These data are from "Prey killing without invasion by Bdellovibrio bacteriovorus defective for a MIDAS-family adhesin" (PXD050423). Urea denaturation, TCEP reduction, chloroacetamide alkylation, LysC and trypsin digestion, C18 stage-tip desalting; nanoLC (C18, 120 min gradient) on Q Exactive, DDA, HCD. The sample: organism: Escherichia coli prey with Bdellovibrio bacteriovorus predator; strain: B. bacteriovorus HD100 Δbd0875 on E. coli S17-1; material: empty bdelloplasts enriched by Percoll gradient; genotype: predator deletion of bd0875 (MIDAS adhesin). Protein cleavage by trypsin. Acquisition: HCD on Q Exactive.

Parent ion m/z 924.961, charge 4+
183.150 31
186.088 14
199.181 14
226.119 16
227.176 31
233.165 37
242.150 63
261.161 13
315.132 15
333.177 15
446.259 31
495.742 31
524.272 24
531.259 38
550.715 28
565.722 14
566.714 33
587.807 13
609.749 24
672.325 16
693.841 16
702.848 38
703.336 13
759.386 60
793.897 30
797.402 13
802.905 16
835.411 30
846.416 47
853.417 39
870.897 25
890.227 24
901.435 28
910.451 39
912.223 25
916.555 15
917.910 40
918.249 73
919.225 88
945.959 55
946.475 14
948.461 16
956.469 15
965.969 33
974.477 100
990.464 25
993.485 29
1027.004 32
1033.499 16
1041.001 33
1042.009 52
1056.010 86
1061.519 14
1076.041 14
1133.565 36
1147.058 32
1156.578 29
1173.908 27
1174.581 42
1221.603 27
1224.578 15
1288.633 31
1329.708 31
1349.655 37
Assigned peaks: b7 (853.417); b8 +H (990.464); b8²⁺ (495.742); b9 +A (1061.519); b9²⁺ (531.259); b10 +L (1174.581); b10²⁺ (587.807); b12²⁺ +TE (702.848); b13²⁺ +L (759.386); b14²⁺ +S (802.905); b16²⁺ +TN (910.451); b17²⁺ +A (945.959); b18²⁺ +G (974.477); b19²⁺ +Y (1056.010); b7-H2O (835.411); b10-H2O (1156.578); b12-H2O²⁺ (693.841); b14-H2O²⁺ (793.897); b16-H2O²⁺ (901.435); b18-NH3²⁺ (965.969)
Likeliest peptide: RISEETHHALTELSTNAGYPITETLSGSGDLGQVL
Assignment confidence: fairly confident, 90%
Mods: none; Molecular formula: C158H254N44O58; Theoretical neutral mass: 3695.8279 Da; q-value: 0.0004